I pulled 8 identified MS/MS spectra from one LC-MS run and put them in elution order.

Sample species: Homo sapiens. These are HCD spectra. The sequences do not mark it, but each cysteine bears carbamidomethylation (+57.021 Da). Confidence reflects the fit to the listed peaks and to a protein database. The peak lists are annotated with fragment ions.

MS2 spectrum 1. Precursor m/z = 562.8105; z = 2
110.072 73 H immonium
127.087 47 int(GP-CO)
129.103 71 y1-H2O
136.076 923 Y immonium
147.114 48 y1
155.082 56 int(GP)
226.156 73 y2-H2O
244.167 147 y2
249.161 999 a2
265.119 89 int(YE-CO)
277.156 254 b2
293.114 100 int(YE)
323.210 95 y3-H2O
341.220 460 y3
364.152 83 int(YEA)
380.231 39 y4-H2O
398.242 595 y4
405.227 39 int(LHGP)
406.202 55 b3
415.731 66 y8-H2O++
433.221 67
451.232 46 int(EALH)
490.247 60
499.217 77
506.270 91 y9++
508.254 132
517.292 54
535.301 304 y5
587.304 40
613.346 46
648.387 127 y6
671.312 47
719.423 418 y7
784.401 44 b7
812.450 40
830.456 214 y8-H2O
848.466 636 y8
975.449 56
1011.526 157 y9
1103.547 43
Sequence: LYEALHGPPK [0.99]
Error: +3.4 ppm
Backbone bonds with an ion: 9 of 9
Order not fixed by the main ion series: none

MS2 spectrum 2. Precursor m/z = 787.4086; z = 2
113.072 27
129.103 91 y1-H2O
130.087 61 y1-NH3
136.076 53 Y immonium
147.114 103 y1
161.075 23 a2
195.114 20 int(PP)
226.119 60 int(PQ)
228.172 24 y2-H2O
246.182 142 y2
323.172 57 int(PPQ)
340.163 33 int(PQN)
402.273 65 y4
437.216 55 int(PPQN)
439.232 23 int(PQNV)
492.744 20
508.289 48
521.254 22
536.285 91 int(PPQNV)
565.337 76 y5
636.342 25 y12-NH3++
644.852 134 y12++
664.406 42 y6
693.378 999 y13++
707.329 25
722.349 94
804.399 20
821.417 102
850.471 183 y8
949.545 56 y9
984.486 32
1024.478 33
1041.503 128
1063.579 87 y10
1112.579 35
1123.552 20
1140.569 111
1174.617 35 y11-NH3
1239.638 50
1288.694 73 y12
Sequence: GMPPQNVGEVYGVVK [0.99]
Error: +3.6 ppm
Backbone bonds with an ion: 10 of 14
Order not fixed by the main ion series: G1-M2, P4-Q5, G8-E9, G12-V13

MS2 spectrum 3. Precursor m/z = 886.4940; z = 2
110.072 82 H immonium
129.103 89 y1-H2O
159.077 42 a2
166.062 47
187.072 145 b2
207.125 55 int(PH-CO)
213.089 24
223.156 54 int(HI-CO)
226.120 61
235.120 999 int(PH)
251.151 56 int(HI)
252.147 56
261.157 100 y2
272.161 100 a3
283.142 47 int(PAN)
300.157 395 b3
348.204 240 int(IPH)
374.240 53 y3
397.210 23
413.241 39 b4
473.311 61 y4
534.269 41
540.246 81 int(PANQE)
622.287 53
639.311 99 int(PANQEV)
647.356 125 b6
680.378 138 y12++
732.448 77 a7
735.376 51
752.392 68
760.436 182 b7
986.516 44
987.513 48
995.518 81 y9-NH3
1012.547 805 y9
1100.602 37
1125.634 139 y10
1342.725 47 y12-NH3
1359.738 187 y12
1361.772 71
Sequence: GEIIPHIPANQEVLNK [0.99]
Error: +6.0 ppm
Backbone bonds with an ion: 8 of 15
Order not fixed by the main ion series: G1-E2, P5-H6, P8-E12, N15-K16

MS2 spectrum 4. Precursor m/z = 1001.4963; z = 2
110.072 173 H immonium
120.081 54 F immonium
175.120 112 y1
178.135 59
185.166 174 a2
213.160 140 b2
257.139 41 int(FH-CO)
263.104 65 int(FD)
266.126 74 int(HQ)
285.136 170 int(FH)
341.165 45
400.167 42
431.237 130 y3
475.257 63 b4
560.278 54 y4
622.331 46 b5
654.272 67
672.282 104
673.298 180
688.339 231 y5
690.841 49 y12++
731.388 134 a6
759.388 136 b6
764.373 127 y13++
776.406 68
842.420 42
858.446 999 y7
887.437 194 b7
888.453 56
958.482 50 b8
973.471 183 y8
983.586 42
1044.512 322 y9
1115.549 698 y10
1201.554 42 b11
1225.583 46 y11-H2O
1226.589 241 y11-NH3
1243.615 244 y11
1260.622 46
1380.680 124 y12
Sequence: IVFDFHQAADGIQEQQR [0.99]
Error: +3.8 ppm
Backbone bonds with an ion: 13 of 16
Order not fixed by the main ion series: I1-V2, F3-D4

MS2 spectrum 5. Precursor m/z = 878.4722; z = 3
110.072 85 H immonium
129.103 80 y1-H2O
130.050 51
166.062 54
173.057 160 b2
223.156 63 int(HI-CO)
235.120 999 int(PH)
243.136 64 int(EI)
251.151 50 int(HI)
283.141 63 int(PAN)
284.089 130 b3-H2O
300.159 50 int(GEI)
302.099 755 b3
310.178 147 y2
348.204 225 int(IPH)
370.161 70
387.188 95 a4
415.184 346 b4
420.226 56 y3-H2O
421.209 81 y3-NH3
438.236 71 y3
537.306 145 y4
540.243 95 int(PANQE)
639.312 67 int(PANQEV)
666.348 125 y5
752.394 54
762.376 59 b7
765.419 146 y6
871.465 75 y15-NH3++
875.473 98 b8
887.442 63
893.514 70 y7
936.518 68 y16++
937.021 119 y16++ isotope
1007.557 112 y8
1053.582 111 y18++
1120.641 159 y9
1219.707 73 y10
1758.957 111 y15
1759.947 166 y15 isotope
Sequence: DGEIIPHIPANQEVLNKVEVQYK [0.99]
Error: +3.3 ppm
Backbone bonds with an ion: 15 of 22
Order not fixed by the main ion series: D1-G2, P6-H7, P9-E13, Y22-K23

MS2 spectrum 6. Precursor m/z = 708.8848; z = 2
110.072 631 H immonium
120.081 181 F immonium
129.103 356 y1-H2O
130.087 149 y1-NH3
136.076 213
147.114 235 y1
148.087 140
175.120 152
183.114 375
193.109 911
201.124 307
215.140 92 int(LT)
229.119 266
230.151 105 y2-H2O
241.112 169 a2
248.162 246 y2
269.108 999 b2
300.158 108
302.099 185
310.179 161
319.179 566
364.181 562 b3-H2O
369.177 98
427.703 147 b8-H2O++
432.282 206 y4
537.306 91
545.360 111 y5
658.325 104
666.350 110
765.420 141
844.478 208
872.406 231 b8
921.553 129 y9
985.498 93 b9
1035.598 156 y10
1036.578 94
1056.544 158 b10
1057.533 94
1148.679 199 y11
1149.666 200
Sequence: HMINGFTALALTK [0.90]
Error: -3.1 ppm
Backbone bonds with an ion: 8 of 12
Order not fixed by the main ion series: H1-M2, G5-A8

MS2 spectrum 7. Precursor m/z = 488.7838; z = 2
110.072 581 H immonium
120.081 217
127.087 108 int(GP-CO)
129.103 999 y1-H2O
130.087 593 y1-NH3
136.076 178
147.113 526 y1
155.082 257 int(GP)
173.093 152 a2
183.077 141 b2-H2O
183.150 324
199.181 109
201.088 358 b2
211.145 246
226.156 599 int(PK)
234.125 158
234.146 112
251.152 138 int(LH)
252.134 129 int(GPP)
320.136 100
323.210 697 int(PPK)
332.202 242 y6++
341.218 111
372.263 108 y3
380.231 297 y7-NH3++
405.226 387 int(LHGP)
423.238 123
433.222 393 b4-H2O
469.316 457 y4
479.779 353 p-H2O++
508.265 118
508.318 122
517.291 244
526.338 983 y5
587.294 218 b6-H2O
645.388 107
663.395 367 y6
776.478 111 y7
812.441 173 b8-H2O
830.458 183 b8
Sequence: EALHGPPKK [0.99]
Error: +2.9 ppm
Backbone bonds with an ion: 6 of 8
Order not fixed by the main ion series: E1-A2, P7-K8

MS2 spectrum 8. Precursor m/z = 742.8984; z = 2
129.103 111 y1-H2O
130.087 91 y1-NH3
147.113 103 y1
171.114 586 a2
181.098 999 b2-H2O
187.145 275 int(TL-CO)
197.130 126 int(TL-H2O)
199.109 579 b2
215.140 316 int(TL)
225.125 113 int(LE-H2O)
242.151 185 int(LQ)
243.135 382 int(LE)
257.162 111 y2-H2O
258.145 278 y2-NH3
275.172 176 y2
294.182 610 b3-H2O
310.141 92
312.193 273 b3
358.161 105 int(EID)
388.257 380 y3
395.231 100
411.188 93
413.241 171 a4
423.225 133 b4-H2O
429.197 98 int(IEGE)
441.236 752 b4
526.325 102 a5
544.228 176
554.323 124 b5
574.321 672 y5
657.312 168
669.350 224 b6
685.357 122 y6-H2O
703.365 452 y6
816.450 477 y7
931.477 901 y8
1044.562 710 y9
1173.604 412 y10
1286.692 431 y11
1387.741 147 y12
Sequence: PTLEIDIEGELQK [0.99]
Error: +3.5 ppm
Backbone bonds with an ion: 11 of 12
Order not fixed by the main ion series: G9-E10